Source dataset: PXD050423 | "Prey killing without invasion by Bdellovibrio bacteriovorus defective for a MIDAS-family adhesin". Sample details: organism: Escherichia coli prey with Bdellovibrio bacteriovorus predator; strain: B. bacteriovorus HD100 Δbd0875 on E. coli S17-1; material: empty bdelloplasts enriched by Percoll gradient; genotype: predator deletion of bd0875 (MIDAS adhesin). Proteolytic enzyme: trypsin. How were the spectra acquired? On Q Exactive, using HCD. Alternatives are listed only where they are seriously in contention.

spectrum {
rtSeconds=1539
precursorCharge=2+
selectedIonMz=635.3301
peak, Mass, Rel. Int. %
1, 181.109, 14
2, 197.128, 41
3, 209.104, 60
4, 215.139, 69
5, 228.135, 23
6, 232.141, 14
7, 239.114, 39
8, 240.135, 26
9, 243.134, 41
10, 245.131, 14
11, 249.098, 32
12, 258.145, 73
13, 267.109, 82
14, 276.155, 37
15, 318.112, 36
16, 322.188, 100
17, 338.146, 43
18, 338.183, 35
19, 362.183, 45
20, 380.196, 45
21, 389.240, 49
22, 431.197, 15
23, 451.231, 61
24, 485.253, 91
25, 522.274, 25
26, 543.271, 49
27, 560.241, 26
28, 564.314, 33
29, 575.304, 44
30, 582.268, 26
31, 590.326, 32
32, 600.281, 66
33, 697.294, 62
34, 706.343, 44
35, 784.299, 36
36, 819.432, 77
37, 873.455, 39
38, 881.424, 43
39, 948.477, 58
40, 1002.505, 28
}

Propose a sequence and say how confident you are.
* IAHELMADLEK (prob. 99%)

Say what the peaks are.
y2 at 276.155; y3 at 389.240; y5 at 575.304; y6 at 706.343; y7 at 819.432; y8 at 948.477; y9^2 at 543.271; b3 at 322.188; b4 at 451.231; b5 at 564.314; b8 at 881.424; y2-H2O at 258.145; internal MAD at 318.112; internal AHE at 338.146; internal HEL-H2O at 362.183; internal HEL at 380.196; internal LMAD at 431.197

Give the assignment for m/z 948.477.
It is y8 at m/z 948.477: the last 8 residues (ELMADLEK), charge 1+.

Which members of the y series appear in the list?
y2, y3, y5, y6, y7, y8 and y9.